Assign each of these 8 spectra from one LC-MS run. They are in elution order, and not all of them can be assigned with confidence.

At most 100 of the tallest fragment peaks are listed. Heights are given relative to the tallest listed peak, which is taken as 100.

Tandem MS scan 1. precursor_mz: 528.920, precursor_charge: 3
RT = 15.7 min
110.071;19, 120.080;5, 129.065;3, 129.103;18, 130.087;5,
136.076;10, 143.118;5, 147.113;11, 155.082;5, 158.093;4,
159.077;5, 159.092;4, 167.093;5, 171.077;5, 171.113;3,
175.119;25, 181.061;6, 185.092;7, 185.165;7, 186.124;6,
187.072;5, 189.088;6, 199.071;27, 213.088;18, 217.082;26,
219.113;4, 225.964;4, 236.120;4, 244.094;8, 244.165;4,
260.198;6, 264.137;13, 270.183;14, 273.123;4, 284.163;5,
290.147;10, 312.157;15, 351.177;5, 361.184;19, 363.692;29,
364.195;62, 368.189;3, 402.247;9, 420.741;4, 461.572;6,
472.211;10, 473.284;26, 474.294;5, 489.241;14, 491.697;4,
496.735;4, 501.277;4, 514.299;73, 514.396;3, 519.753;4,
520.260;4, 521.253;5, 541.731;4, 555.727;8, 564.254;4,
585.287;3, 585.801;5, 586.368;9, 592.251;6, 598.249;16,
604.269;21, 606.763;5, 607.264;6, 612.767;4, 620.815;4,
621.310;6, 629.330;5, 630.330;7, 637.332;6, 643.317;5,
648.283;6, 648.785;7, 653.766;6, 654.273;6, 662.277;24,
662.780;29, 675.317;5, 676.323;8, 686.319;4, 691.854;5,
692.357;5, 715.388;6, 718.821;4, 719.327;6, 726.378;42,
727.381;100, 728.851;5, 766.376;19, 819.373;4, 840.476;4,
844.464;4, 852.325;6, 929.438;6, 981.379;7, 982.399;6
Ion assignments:
175.119 y1
402.247 y3
473.284 y4
586.368 y5
844.464 y7
585.287 y9++
620.815 y10++
217.082 b2
592.251 b10++
158.093 y1-NH3
676.323 y11-NH3++
199.071 b2-H2O
852.325 b7-H2O
981.379 b8-H2O
189.088 a2
110.071 Imm-H
Proposed sequence: ESQAH(cam)MEELAQVR
Posterior probability: 0.60
Alternatives: ESQAHM(cam)EELAQVR (0.15)
The peaks do not settle the modification site.
Neutral mass: 1583.738 Da

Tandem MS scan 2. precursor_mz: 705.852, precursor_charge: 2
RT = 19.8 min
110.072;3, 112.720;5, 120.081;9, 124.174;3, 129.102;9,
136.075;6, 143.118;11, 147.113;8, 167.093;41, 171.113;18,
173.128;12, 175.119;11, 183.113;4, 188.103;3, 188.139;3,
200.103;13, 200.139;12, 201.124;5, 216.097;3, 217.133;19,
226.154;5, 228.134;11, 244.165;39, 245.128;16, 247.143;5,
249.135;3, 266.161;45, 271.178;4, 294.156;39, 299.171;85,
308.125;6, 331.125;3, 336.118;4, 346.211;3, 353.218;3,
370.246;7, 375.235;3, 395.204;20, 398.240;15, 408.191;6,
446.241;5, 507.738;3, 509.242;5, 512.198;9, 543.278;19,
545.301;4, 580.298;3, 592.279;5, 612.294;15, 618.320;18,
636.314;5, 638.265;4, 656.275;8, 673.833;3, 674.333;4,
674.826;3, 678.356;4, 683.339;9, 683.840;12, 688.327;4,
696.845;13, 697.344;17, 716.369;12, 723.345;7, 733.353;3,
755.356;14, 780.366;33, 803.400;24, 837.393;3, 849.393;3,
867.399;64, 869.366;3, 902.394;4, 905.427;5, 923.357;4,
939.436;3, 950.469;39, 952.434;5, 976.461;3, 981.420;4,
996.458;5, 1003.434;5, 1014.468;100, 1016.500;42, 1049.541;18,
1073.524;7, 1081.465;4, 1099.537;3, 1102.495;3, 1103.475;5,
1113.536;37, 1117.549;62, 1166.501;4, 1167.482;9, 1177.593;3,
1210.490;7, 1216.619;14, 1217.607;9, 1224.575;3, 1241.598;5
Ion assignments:
175.119 y1
618.320 y6
733.353 y7
1016.500 y10
1117.549 y11
1216.619 y12
294.156 b2
395.204 b3
678.356 b6
1099.537 y11-H2O
167.093 a1
266.161 a2
696.845 parent-H2O++
697.344 parent-NH3++
228.134 GLG internal
110.072 Imm-H
Proposed sequence: H(cam)VTPSVDGLGSER
Posterior probability: 0.75
Alternatives: (cam)-HVTPSVDGLGSER (0.15)
The peaks do not settle the modification site.
Neutral mass: 1409.689 Da

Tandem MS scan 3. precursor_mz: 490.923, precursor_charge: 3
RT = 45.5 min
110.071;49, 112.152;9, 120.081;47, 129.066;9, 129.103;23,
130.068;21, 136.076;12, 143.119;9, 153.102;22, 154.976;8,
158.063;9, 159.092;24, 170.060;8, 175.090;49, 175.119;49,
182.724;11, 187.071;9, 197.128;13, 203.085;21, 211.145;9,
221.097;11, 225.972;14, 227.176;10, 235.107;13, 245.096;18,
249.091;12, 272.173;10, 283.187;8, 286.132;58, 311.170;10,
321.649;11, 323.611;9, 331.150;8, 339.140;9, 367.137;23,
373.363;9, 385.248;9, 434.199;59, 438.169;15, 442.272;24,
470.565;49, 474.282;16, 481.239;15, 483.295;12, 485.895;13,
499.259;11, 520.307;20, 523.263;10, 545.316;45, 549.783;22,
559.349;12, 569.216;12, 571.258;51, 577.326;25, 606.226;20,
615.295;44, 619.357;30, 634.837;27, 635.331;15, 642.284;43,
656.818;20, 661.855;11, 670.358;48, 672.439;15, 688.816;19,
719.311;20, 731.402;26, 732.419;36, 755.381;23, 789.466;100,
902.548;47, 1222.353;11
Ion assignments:
175.119 y1
272.173 y2
385.248 y3
619.357 y5
789.466 y7
902.548 y8
520.307 y9++
577.326 y10++
634.837 y11++
670.358 y12++
203.085 b2
569.216 b5
661.855 y12-NH3++
175.090 a2
367.137 N(deam)NH internal
110.071 Imm-H
120.081 Imm-F
Proposed sequence: MAN(deam)NHIGISFIPR
Posterior probability: 0.90
Alternatives: MANN(deam)HIGISFIPR (0.05)
The peaks do not settle the modification site.
Formula: C65H103N19O18S
Neutral mass: 1469.747 Da

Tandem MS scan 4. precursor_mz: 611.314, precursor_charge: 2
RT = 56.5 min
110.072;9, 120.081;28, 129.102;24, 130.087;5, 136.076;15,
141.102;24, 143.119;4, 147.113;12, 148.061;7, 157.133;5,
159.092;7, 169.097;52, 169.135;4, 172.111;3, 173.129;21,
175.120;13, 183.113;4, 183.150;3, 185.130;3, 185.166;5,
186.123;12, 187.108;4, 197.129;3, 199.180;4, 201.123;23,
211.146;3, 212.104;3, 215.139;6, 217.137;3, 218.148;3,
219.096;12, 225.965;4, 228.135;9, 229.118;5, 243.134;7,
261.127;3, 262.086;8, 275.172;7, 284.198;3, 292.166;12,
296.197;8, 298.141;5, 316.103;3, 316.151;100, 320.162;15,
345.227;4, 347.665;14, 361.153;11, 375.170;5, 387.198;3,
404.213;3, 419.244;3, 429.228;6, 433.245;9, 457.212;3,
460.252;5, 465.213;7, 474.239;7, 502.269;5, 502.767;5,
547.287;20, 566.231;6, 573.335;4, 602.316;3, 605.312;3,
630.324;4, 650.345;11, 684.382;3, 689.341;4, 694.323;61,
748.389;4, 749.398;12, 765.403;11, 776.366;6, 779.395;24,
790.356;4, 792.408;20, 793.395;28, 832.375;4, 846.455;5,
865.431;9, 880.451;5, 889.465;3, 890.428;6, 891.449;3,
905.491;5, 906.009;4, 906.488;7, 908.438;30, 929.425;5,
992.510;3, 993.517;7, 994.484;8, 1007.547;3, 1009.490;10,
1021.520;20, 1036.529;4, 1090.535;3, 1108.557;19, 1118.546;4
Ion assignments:
148.061 y1
219.096 y2
316.151 y3
429.228 y4
320.162 b2
433.245 b3
547.287 b4
694.323 b5
793.395 b6
906.488 b7
298.141 y3-H2O
630.324 b5-CH4SO
776.366 b6-NH3
889.465 b7-NH3
129.102 a1
292.166 a2
602.316 parent-H2O++
361.153 NM(ox)V internal
375.170 LNM(ox) internal
474.239 LNM(ox)V internal
136.076 Imm-Y
Proposed sequence: (cam)-VYLNM(ox)VLPAE
Posterior probability: 0.70
Neutral mass: 1220.613 Da

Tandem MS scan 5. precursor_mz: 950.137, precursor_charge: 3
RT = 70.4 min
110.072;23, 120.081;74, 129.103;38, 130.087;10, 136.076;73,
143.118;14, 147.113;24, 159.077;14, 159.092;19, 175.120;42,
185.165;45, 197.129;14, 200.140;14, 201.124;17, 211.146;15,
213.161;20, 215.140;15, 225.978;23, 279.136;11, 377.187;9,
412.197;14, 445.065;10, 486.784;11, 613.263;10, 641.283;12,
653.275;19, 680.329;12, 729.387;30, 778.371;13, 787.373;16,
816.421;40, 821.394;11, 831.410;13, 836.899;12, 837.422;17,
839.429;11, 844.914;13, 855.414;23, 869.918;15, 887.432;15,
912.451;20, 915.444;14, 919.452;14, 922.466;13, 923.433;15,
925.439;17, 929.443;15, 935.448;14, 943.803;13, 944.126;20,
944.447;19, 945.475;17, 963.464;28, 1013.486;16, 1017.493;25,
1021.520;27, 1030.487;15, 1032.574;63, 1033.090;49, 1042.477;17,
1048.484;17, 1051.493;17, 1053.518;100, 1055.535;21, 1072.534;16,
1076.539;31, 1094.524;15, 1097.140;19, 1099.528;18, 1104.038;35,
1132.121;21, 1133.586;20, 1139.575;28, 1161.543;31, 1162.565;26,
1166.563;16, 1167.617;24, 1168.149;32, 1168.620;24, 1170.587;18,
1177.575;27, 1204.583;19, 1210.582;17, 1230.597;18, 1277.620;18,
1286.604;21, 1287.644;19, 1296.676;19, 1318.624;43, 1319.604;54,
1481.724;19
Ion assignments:
175.120 y1
729.387 y7
816.421 y8
963.464 y9
1076.539 y10
1177.575 y11
1053.518 y19++
1104.038 y20++
1139.575 y21++
1318.624 y25++
213.161 b2
1161.543 b12
787.373 y14-NH3++
1021.520 y19-CH4SO++
185.165 a2
944.126 parent-H2O+++
944.447 parent-NH3+++
412.197 PWQ internal
159.092 Imm-W
Proposed sequence: IVGGDEATPGEIPWQVTLM(ox)SPSEALGR with a sodium ion in place of a proton (+21.982 Da) (unlocalised)
Posterior probability: 0.40
Neutral mass: 2847.389 Da

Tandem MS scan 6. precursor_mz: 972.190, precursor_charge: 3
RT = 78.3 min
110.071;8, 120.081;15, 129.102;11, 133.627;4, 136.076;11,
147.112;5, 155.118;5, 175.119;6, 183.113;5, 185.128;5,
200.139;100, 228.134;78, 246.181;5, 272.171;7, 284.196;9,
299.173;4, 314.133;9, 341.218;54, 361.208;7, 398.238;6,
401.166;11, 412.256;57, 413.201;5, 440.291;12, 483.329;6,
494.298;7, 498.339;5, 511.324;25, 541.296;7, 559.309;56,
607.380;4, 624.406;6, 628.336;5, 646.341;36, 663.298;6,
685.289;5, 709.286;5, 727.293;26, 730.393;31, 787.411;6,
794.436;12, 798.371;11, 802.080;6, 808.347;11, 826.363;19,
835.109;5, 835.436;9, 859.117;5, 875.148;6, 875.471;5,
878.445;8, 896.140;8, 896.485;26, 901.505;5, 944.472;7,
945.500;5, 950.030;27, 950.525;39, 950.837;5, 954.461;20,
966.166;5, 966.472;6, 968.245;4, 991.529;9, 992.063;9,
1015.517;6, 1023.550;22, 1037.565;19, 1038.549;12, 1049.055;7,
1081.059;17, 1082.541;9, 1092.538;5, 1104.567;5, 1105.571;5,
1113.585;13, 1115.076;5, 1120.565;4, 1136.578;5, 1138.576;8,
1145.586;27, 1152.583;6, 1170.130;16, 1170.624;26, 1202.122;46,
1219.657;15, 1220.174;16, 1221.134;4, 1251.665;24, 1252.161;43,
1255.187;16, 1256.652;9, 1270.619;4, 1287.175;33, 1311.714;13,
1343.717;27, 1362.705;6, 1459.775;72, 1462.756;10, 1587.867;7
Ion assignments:
175.119 y1
272.171 y2
498.339 y4
787.411 y6
1037.565 y8
1152.583 y9
1459.775 y12
730.393 y12++
1587.867 y13
794.436 y13++
901.505 y15++
950.030 y16++
1023.550 y17++
1081.059 y18++
1145.586 y19++
1202.122 y20++
1251.665 y21++
1287.175 y22++
1343.717 y23++
228.134 b2
341.218 b3
412.256 b4
511.324 b5
624.406 b6
1015.517 b9
1049.055 y18-CH4SO++
1113.585 y19-CH4SO++
1136.578 y19-H2O++
1170.130 y20-CH4SO++
1219.657 y21-CH4SO++
1311.714 y23-CH4SO++
494.298 b5-NH3
607.380 b6-NH3
1256.652 b22-NH3++
200.139 a2
483.329 a5
950.525 parent-CH4SO+++
185.128 LA internal
284.196 LAV internal
110.071 Imm-H
1170.624 y20-CH4SO++ M+1
1252.161 y21++ M+1
Proposed sequence: NILAVLEDM(ox)PTLKPPIDHLC(cam)ELLPR isolated at M+1
Posterior probability: 0.99
Formula: C130H217N33O38S2
Neutral mass: 2913.548 Da (M+1 peak)

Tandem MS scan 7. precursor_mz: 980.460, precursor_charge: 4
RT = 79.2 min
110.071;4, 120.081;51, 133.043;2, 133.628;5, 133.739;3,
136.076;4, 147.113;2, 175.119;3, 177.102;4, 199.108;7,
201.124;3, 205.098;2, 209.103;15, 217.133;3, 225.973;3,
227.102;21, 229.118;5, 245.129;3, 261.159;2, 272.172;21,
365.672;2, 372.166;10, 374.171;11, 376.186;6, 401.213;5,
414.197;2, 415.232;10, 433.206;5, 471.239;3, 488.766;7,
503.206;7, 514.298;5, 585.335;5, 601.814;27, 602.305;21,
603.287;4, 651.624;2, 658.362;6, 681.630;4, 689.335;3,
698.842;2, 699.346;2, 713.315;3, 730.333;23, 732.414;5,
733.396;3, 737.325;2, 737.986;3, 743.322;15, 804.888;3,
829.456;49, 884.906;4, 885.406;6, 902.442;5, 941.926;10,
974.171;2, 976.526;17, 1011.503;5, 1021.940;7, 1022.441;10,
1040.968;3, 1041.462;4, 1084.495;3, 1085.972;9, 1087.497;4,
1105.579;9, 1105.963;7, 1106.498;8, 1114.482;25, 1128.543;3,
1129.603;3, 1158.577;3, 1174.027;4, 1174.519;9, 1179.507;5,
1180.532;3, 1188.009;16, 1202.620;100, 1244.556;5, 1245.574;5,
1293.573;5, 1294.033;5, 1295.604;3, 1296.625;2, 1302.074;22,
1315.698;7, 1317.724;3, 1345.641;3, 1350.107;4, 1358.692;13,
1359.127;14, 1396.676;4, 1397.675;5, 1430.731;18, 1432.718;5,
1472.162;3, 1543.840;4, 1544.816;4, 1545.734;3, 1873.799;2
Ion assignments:
175.119 y1
272.172 y2
401.213 y3
514.298 y4
585.335 y5
732.414 y6
829.456 y7
415.232 y7++
976.526 y8
488.766 y8++
1105.579 y9
1202.620 y10
601.814 y10++
1315.698 y11
658.362 y11++
1430.731 y12
209.103 b2
372.166 b3
503.206 b4
730.333 b6
365.672 b6++
414.197 b7++
1011.503 b9
1158.577 b10
1396.676 b12
698.842 b12++
804.888 b14++
884.906 b15++
941.926 b16++
1021.940 b17++
681.630 b17+++
1085.972 b18++
1114.482 b19++
743.322 b19+++
1188.009 b20++
1244.556 b21++
1302.074 b22++
713.315 b6-NH3
1105.963 b19-NH3++
1179.507 b20-NH3++
1350.107 b23-NH3++
177.102 GF-CO internal
199.108 TP internal
201.124 ID-CO internal
205.098 GF internal
217.133 FP-CO internal
227.102 PE internal
229.118 ID internal
245.129 FP internal
261.159 FI internal
374.171 PEF internal
376.186 FID internal
433.206 GFID internal
110.071 Imm-H
120.081 Imm-F
133.043 Imm-C(cam)
136.076 Imm-Y
699.346 b12++ M+1
885.406 b15++ M+1
1022.441 b17++ M+1
1397.675 b12 M+1
Proposed sequence: AHYMVQPLAFHTPDC(cam)NC(cam)QGFIDLPEFPFALEPR isolated at M+1
Posterior probability: 0.99
Formula: C179H257N45O49S3
Neutral mass: 3917.811 Da (M+1 peak)

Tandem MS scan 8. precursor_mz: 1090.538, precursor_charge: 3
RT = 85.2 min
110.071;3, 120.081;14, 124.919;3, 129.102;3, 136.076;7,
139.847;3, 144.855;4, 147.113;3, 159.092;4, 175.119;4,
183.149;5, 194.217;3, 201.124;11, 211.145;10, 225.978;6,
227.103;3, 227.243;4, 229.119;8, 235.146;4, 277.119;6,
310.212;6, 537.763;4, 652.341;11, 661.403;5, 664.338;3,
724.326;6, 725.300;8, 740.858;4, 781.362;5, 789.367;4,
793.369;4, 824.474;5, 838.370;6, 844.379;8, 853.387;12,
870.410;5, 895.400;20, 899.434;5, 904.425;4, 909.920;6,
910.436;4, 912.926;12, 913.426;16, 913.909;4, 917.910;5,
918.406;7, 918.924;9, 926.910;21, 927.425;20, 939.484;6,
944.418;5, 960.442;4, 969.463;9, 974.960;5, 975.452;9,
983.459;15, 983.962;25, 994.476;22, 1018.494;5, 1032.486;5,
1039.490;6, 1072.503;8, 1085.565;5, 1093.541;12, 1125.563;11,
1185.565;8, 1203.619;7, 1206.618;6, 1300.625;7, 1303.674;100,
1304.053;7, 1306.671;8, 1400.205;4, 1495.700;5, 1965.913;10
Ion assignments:
147.113 y1
725.300 y6
838.370 y7
895.400 y8
994.476 y9
1093.541 y10
1206.618 y11
1303.674 y12
652.341 y12++
229.119 b2
1072.503 b9
1185.565 b10
1300.625 b11
724.326 b12++
853.387 b14++
926.910 b15++
1965.913 b16
983.459 b16++
129.102 y1-H2O
844.379 b14-H2O++
917.910 b15-H2O++
918.406 b15-NH3++
974.960 b16-NH3++
201.124 a2
183.149 IP-CO internal
211.145 IP internal
277.119 FE internal
310.212 PLV internal
120.081 Imm-F
983.962 b16++ M+1
Proposed sequence: DLDQNKDDKLDFEEFIPLVVGLSMAC(cam)EK isolated at M+1
Posterior probability: 0.99
Formula: C143H226N34O49S2
Neutral mass: 3268.592 Da (M+1 peak)

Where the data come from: In terms of species, the sample is from Scophthalmus maximus. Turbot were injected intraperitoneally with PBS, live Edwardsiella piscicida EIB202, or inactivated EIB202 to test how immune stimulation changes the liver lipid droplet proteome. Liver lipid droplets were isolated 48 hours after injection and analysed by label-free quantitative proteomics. Liver homogenised in sucrose buffer, lipid droplets purified by ultracentrifugation and washing, proteins extracted; 4D label-free LC-MS/MS on Q Exactive HF. Conditions of this sample: material: liver lipid droplets; time: 48 hours post-injection; treatment: PBS injection (control). Proteins were proteolysed with trypsin. Acquisition: HCD on Q Exactive HF.